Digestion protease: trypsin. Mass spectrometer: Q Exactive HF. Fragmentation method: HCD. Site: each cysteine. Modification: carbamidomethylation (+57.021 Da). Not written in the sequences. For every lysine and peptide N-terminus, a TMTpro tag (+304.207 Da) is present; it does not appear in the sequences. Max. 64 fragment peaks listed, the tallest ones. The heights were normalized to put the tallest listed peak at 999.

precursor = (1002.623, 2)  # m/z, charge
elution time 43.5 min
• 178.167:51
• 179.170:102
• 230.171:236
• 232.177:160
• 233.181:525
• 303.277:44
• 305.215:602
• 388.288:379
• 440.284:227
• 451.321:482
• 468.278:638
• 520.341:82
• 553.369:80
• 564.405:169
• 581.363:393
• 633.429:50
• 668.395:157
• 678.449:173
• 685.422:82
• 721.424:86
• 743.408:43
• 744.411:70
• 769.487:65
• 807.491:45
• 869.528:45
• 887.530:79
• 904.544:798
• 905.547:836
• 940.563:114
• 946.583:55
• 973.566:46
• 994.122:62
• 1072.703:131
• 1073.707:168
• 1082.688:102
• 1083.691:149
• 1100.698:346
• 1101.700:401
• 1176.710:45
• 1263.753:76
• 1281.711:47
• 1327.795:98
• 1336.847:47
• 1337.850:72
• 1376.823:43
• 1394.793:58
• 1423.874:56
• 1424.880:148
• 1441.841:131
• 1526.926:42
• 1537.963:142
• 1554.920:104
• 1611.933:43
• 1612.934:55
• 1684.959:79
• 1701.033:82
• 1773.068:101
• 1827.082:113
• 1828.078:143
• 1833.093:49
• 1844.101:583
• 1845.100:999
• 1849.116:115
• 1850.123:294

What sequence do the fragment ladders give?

With a charge of 2+, the precursor at m/z 1002.623 amounts to 2003.231 Da as a neutral molecule.

Take water plus a proton (19.018) as the start and read the y series from the C-terminus:
y1 451.321: +432.303 = K(+304.21)
y2 564.405: +113.084 = L/I
y3 678.449: +114.044 = N
y4 807.491: +129.042 = E
y5 904.544: +97.053 = P
y6 1336.847: +432.303 = K(+304.21)
y7 1423.874: +87.027 = S
Remaining mass between the last y ion and MH+: 580.36 = a mass that would fit L/I + Y, after taking off the terminal +304.21

b ladder, starting at 1.007 for a proton, read from the N-terminus:
b1 468.278: +467.271 = Y with the terminal +304.21
b2 581.363: +113.085 = L/I
b3 668.395: +87.032 = S
b4 1100.698: +432.303 = K(+304.21)

The peptide in the match is YISKPENLK, at 2003.224 Da by calculation. Caveat: nothing in these steps tells L from I.

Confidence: very strong
Annotation: y5 M+1 = 905.55; y5 = 904.54; b1 = 468.28; cleaved tag = 305.22; y1 = 451.32; b4 M+1 = 1101.70; b2 = 581.36; b4 = 1100.70; a1 = 440.28; y3 = 678.45; y2 = 564.41; a4 M+1 = 1073.71; b3 = 668.40; a4 = 1072.70; b4-H2O = 1082.69; a2 = 553.37; y6 M+1 = 1337.85; y7 = 1423.87; int ISK = 633.43; y6 = 1336.85; y4 = 807.49